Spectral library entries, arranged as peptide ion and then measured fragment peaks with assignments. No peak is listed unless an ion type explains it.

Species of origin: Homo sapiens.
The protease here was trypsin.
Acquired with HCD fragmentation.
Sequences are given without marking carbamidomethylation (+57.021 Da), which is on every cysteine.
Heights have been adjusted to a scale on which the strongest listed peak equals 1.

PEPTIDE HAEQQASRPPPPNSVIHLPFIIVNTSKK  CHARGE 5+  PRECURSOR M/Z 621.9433
<peaks>
110.07, 0.58 (imm H);
120.08, 0.42 (imm F);
129.10, 0.28 (y1-H2O);
147.11, 0.08 (y1);
209.10, 0.20 (b2);
216.13, 0.11 (internal-SK);
217.13, 0.14 (internal-PF-CO);
223.15, 0.12 (internal-IH-CO);
245.13, 0.22 (internal-PF);
251.15, 0.26 (internal-IH);
275.21, 0.08 (y2);
303.48, 0.19 (b8³⁺);
335.83, 0.09 (b9³⁺);
338.70, 0.14 (y6²⁺);
358.21, 0.21 (internal-LPF);
362.24, 0.12 (y3);
364.23, 0.08 (internal-IHL);
395.24, 0.11 (y7²⁺);
454.72, 0.36 (b8²⁺);
463.29, 0.22 (y4);
503.24, 0.22 (b9²⁺);
560.30, 0.11 (y5-NH3);
577.33, 0.80 (y5);
616.31, 0.43 (b17³⁺);
654.01, 0.66 (b18³⁺);
659.37, 0.13 (y6-NH3);
676.40, 0.95 (y6);
686.36, 0.14 (b19³⁺);
698.92, 0.08 (y12²⁺);
699.42, 0.09 (y12²⁺+i);
705.84, 0.13 (b13²⁺);
735.38, 1.00 (b20³⁺);
740.36, 0.14 (b14-H2O²⁺);
749.36, 0.16 (b14²⁺);
773.08, 0.59 (b21³⁺);
789.48, 0.47 (y7);
798.89, 0.17 (b15²⁺);
810.77, 0.11 (b22³⁺);
811.11, 0.21 (b22³⁺+i);
855.44, 0.32 (b16²⁺);
923.97, 0.19 (b17²⁺);
980.51, 0.30 (b18²⁺);
1146.69, 0.29 (y10)
</peaks>
Match probability: 99%